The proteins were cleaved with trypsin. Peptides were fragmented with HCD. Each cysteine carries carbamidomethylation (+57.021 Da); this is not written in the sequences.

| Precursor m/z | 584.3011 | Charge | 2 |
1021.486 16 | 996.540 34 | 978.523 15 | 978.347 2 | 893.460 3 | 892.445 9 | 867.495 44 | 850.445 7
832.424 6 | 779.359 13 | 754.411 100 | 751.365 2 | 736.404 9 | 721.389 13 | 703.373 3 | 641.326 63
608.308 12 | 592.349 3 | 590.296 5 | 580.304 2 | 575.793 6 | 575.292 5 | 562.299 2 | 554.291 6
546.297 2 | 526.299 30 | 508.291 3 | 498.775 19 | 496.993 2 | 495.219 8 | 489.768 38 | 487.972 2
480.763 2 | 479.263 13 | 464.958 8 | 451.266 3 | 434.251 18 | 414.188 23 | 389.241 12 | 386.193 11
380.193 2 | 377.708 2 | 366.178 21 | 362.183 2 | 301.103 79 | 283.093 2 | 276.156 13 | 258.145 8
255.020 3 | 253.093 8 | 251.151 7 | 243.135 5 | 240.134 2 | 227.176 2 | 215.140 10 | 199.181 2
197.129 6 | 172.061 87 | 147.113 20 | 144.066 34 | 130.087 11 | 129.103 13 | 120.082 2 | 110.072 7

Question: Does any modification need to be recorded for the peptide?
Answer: Yes, this peptide has acetylation on the N-terminus.

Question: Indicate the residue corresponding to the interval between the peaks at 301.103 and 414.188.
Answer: Spacing 113.085 -> leucine or isoleucine (L/I), residue mass 113.084.

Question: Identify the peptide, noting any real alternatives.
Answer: (+42.01)-EELLDHLEK
Reliability: 0.99

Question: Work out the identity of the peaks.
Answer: 754.411 [y6+]; 172.061 [b1+]; 301.103 [b2+]; 641.326 [y5+]; 867.495 [y7+]; 489.768 [y8-H2O++]; 144.066 [a1+]; 996.540 [y8+]; 526.299 [y4+]; 414.188 [b3+]; 366.178 [internal-LDH]; 147.113 [y1+]; 498.775 [y8++]; 434.251 [y7++]; 1021.486 [b8+]; 978.523 [y8-H2O+]; 129.103 [y1-H2O+]; 276.156 [y2+]; 779.359 [b6+]; 479.263 [internal-LLDH]; 389.241 [y3+]; 130.087 [y1-NH3+]; 386.193 [a3+]; 215.140 [internal-EL-CO]; 892.445 [b7+]; 736.404 [y6-H2O+]; 495.219 [internal-DHLE]; 253.093 [internal-DH]; 258.145 [y2-H2O+]; 110.072 [immonium H]; 251.151 [internal-HL]; 575.793 [prec-H2O++ isotope]; 575.292 [prec-H2O++]; 243.135 [internal-EL]; 508.291 [y4-H2O+]; 377.708 [y6++]; 751.365 [a6+]; 283.093 [b2-H2O+]; 362.183 [internal-HLE-H2O]; 380.193 [internal-HLE]; 199.181 [internal-LL-CO]; 227.176 [internal-LL]

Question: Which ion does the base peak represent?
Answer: Ion y6+ is the peak at m/z 754.411: the last 6 residues (LDHLEK), charge 1+.

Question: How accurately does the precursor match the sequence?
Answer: The calculated m/z comes out at 584.2982, for an error of +4.9 ppm.